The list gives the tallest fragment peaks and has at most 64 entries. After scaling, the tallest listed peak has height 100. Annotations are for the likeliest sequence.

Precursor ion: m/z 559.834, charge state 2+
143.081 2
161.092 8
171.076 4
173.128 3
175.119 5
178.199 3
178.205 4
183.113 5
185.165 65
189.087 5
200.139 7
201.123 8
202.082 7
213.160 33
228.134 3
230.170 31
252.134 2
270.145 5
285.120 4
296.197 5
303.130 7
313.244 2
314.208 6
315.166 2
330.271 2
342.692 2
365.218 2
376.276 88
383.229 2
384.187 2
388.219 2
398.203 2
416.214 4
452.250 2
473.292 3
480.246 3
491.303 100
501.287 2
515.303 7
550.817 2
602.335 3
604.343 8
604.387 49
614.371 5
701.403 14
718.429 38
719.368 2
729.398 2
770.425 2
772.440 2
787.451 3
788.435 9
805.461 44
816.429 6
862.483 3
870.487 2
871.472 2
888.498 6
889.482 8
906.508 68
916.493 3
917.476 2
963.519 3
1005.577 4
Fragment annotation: 376.276 y1+ +K(tmt), 491.303 y2+ +D, 604.387 y3+ +L, 718.429 y4+ +N, 805.461 y5+ +S, 906.508 y6+ +T, 1005.577 y7+ +V, 213.160 b2+ +IV, 314.208 b3+ +T, 473.292 y2-H2O+, 701.403 y4-NH3+, 787.451 y5-H2O+, 788.435 y5-NH3+, 888.498 y6-H2O+, 889.482 y6-NH3+, 296.197 b3-H2O+, 383.229 b4-H2O+, 185.165 a2+, 161.092 int. TS-CO, 171.076 int. TS-H2O, 173.128 int. VT-CO, 183.113 int. VT-H2O, 189.087 int. TS, 200.139 int. NL-CO, 201.123 int. VT, 202.082 int. SN, 228.134 int. NL, 285.120 int. TSN-H2O, 303.130 int. TSN, 315.166 int. SNL, 416.214 int. TSNL, 230.170 whole tag
Best match: IVTSNLDK(tmt)
P(correct): 99%
Mods: a TMT 6/10/11-plex tag on K8 | Bond coverage: 7 of 7 | Precursor neutral mass: 1117.653 Da

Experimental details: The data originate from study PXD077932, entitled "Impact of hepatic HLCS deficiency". Sample: Mus musculus. Experimental condition: run type: fraction series; material: liver; genotype: Hlcs floxed; time: 24 h fasted; tmt mix: eGFP-injected control and iCre-injected Hlcs liver knockout; fraction: 16. The protease here was trypsin. Fragmentation: HCD; instrument: Orbitrap Fusion Lumos.